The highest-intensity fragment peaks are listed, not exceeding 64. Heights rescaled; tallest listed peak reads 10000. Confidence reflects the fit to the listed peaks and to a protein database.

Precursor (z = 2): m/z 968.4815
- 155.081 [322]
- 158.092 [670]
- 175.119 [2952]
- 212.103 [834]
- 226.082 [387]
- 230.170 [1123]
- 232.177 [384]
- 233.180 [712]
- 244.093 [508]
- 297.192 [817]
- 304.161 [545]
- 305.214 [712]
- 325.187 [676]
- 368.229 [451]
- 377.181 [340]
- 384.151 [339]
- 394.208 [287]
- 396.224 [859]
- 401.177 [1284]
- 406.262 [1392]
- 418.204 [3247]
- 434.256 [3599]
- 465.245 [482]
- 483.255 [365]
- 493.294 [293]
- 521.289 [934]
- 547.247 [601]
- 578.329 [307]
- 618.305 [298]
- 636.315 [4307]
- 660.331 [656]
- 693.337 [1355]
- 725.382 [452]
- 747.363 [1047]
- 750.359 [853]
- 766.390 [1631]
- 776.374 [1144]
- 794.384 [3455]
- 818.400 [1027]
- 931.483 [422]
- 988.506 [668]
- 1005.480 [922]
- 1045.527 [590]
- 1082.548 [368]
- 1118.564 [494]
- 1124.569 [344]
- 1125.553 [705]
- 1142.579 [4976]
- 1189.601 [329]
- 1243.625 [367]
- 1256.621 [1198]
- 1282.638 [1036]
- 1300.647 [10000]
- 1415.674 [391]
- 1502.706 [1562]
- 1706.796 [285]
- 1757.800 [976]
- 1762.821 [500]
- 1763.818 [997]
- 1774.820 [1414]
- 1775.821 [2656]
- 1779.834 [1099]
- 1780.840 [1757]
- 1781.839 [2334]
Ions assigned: 175.12 is y1 +R, 304.16 is y2 +E, 418.20 is y3 +N, 547.25 is y4 +E, 660.33 is y5 +L, 747.36 is y6 +S, 818.40 is y7 +A, 931.48 is y8 +L, 988.51 is y9 +G, 1045.53 is y10 +G, 1142.58 is y11 +P, 1243.63 is y12 +T, 1300.65 is y13 +G, 1415.67 is y14 +D, 1502.71 is y15 +S, 434.26 is b1 +(tmtpro)-E, 521.29 is b2 +S, 636.32 is b3 +D, 693.34 is b4 +G, 794.38 is b5 +T, 1005.48 is b8 +PGG, 1118.56 is b9 +L, 1189.60 is b10 +A, 158.09 is y1-NH3, 401.18 is y3-NH3, 1124.57 is y11-H2O, 1125.55 is y11-NH3, 1282.64 is y13-H2O, 618.31 is b3-H2O, 776.37 is b5-H2O, 406.26 is a1, 493.29 is a2, 766.39 is a5, 155.08 is int. PG, 212.10 is int. PGG, 226.08 is int. EN-H2O, 244.09 is int. EN, 325.19 is int. PGGL, 396.22 is int. PGGLA, 483.26 is int. PGGLAS, 305.21 is intact tag
Top hit: (tmtpro)-ESDGTPGGLASLENER
ID confidence: 99%
Runners-up: none in contention
Modified residues: a TMTpro tag on the N-terminus
Error: -1.1 ppm
Matched intensity: 74%
Bonds covered: 15 of 15
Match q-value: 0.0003
Observed mass: 1934.948 Da
Residues whose order the peaks leave open: none

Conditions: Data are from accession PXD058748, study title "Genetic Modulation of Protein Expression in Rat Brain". The sample material stems from Rattus norvegicus. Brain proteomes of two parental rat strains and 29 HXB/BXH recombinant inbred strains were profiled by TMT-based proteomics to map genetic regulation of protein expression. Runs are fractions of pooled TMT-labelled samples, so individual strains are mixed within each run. Whole brain lysed in urea, Lys-C and trypsin digestion, 11-plex or 16-plex TMT labelling, offline basic reversed-phase fractionation, acidic LC-MS/MS on Orbitrap Fusion. The proteins had been digested by trypsin. Instrument used: Orbitrap Fusion. Fragmentation used: HCD.